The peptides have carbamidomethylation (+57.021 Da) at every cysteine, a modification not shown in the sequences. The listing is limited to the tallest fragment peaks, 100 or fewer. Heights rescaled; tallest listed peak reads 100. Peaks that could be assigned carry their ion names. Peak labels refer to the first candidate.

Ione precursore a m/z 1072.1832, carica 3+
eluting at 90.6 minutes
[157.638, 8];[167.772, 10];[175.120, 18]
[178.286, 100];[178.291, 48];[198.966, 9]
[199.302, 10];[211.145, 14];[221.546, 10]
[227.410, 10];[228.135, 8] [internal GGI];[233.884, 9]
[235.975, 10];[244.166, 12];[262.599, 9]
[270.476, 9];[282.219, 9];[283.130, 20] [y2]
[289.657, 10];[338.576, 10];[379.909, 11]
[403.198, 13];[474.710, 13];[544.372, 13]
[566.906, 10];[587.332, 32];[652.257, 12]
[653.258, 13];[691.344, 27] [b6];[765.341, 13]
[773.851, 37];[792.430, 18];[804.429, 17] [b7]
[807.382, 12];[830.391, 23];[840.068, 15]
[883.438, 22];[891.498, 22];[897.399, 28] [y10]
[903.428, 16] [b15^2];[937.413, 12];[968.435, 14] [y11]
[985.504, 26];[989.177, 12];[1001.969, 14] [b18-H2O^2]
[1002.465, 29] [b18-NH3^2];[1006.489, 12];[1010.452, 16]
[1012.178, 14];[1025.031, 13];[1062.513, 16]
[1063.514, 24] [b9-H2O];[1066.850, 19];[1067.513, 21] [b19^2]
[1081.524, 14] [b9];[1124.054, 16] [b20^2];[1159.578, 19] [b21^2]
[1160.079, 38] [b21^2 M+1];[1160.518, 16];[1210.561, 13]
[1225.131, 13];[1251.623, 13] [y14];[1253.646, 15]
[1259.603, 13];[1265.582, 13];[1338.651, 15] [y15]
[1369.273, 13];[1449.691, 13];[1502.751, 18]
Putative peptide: EHPDLVLYNGYDEIFASGLLAGADGGIGSTY
Confidence: high, 90%
Runners-up: none
Mods: none
Precursor mass error: +4.2 ppm
Share of listed intensity explained: 28%
Cleavages seen: 10 of 30
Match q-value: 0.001
From protein: N-acetylneuraminate lyase (nanA, P0A6L5)
Residues: 180-210
Taxon: Escherichia coli
Stretches of unproven order: E1-V6, Y8-N9, G10-F15, G18-L19, G22-S29, T30-Y31

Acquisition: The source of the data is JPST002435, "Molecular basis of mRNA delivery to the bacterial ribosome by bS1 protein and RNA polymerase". The sample material stems from Escherichia coli. The digesting enzyme was trypsin. Note that the data were acquired on Orbitrap Fusion Lumos with HCD fragmentation.